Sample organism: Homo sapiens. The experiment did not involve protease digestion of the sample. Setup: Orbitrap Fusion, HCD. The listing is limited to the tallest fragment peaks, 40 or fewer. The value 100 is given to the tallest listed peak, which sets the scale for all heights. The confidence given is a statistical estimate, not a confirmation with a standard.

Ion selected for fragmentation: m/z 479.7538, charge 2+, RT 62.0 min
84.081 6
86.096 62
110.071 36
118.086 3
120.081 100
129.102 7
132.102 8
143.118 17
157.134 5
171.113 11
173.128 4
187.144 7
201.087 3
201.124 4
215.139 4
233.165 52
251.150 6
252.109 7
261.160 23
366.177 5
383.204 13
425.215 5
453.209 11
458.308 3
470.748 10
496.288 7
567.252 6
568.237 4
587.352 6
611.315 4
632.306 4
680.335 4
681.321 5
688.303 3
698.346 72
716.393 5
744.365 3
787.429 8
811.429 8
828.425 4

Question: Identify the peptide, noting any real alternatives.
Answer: FLSDIHNI (secure, 99%)

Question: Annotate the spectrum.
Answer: 120.081 Imm-F, 698.346 y6, 86.096 Imm-L/I, 233.165 a2, 110.071 Imm-H, 261.160 b2, 383.204 y3, 453.209 int SDIH, 470.748 prec-H2O++, 132.102 y1, 811.429 y7, 252.109 int HN, 496.288 y4, 251.150 int IH, 681.321 y6-NH3, 366.177 y3-NH3, 173.128 int LS-CO, 611.315 y5, 680.335 y6-H2O, 201.124 int LS
Likely co-fragmented peptide: GLAEELVRA (2+, m/z 479.27): 171.113 b2, 458.308 y4, 587.352 y5, 716.393 y6, 787.429 y7